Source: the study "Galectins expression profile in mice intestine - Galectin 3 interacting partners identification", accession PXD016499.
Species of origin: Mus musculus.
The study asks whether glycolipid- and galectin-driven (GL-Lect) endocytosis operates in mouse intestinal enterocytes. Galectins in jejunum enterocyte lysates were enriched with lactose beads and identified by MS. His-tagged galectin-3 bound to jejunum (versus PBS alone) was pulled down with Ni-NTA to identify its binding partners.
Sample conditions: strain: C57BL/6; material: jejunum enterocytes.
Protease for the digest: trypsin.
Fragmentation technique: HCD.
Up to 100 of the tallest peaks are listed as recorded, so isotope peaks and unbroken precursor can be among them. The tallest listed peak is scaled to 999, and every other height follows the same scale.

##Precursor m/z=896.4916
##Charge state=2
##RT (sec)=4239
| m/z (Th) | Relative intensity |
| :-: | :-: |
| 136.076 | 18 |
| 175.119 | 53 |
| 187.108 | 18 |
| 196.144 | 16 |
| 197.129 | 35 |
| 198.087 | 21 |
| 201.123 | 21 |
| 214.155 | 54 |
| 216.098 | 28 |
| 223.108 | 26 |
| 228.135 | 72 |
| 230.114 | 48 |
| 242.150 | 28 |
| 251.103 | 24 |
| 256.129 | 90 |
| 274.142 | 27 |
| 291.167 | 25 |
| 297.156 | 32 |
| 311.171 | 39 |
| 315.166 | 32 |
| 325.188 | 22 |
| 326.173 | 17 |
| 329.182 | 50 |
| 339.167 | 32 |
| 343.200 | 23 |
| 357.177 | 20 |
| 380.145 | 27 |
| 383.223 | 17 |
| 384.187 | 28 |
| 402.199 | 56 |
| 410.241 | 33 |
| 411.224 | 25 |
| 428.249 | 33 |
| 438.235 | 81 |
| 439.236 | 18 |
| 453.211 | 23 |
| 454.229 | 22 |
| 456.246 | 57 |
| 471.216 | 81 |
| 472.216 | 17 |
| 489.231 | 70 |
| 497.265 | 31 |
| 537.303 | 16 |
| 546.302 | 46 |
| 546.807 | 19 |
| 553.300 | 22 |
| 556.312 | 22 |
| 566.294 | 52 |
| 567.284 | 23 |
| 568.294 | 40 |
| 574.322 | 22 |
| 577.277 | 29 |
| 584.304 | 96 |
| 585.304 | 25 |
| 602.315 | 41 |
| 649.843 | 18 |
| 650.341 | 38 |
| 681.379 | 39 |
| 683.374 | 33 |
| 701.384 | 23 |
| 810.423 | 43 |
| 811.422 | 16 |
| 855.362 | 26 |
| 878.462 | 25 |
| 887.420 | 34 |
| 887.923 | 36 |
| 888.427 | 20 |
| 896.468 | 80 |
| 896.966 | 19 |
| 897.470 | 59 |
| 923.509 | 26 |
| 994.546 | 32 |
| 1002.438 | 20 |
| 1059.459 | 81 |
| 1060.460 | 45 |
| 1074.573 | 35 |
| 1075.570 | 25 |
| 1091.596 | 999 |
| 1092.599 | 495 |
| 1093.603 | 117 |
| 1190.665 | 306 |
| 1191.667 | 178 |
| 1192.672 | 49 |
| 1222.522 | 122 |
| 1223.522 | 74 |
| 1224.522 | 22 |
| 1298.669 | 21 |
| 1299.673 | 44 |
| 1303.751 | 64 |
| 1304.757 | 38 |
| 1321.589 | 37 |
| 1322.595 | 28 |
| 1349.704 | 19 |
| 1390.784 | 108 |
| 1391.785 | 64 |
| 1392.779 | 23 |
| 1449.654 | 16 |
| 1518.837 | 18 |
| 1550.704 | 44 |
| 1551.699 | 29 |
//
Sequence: SSVQSIVPALEIANAHR [99%]
Calculated monoisotopic mass: 1790.9639 Da
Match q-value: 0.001
Observed mass: 1790.969 Da
Assigned peaks: y1 175.12; int(SV) 187.11; int(VP) 197.13; int(QS-H2O) 198.09; int(SI) 201.12; int(QS) 216.10; int(VQ) 228.14; b3-H2O 256.13; b3 274.14; int(SVQ-H2O) 297.16; int(QSI-H2O) 311.17; int(SVQ) 315.17; int(QSI) 329.18; b4-H2O 384.19; b4 402.20; int(PALE) 411.22; int(VQSI) 428.25; b5-H2O 471.22; b5-H2O M+1 472.22; b5 489.23; y10 2+ 546.30; y10 2+ M+1 546.81; y5 568.29; a6 574.32; b6-H2O 584.30; b6-H2O M+1 585.30; b6 602.32; y6 681.38; b7-H2O 683.37; b7 701.38; y7 810.42; y7 M+1 811.42; y8 923.51; y9 994.55; y10-NH3 1074.57; y10-NH3 M+1 1075.57; y10 1091.60; y10 M+1 1092.60; y10 M+2 1093.60; y11 1190.67; y11 M+1 1191.67; y11 M+2 1192.67; y12 1303.75; y12 M+1 1304.76; y13 1390.78; y13 M+1 1391.79; y13 M+2 1392.78; y14 1518.84